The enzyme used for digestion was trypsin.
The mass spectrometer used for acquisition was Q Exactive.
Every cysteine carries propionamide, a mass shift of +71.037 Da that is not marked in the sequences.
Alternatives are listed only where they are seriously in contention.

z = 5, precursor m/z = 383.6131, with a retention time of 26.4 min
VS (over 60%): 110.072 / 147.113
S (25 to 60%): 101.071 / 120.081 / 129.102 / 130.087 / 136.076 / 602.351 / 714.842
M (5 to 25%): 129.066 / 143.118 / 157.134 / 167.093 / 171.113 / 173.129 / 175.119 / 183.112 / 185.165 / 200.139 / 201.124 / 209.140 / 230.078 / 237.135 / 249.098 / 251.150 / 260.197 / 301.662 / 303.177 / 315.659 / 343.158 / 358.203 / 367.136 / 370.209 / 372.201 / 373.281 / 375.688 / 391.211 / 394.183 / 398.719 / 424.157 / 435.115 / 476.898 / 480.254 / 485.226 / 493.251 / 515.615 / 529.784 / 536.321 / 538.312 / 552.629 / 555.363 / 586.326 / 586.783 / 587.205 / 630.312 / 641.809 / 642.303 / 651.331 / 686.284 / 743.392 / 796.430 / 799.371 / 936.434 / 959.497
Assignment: LGAQHVHLVYGHGGDLLK (confident)
Elemental formula: C87H136N26O23; Cleavages seen: 10 of 17
Matched peaks: 101.071 immonium Q, 110.072 immonium H, 129.066 int GA, 129.102 y1-H2O, 130.087 y1-NH3, 136.076 immonium Y, 143.118 a2, 147.113 y1, 171.113 b2, 209.140 int HV-CO, 230.078 int GGD, 237.135 int HV, 251.150 int HL, 260.197 y2, 367.136 int HGGD, 370.209 b4, 372.201 b7^2, 373.281 y3, 394.183 int GAQH, 398.719 y8^2, 480.254 y9^2, 515.615 y14^3, 529.784 y10^2, 586.326 y11^2, 602.351 y6, 743.392 b7, 796.430 y8, 959.497 y9